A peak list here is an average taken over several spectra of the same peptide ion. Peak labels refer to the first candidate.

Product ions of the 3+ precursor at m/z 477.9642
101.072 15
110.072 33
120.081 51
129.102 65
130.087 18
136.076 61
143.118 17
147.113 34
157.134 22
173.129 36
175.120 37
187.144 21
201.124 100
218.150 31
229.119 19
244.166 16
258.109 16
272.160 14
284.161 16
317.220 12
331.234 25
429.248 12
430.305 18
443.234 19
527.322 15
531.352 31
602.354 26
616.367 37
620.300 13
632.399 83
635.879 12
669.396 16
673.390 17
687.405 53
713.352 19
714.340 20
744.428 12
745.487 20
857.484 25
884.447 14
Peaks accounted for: 147.113 (y1); 218.150 (y2); 331.234 (y3); 430.305 (y4); 531.352 (y5); 632.399 (y6); 745.487 (y7); 616.367 (b6); 687.405 (b7); 129.102 (y1-H2O); 130.087 (y1-NH3); 201.124 (y2-NH3); 527.322 (b5-H2O); 669.396 (b7-H2O)
Rank 1: KTTLTAAITTVLAK, probability 99%
Modified residues: none
Calculated mass: 1430.8708 Da
Explained intensity: 48%
Bonds covered: 8 of 13
Residues whose order the peaks leave open: K1-A6

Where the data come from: The biological material was derived from Escherichia coli. Dissociation method: HCD.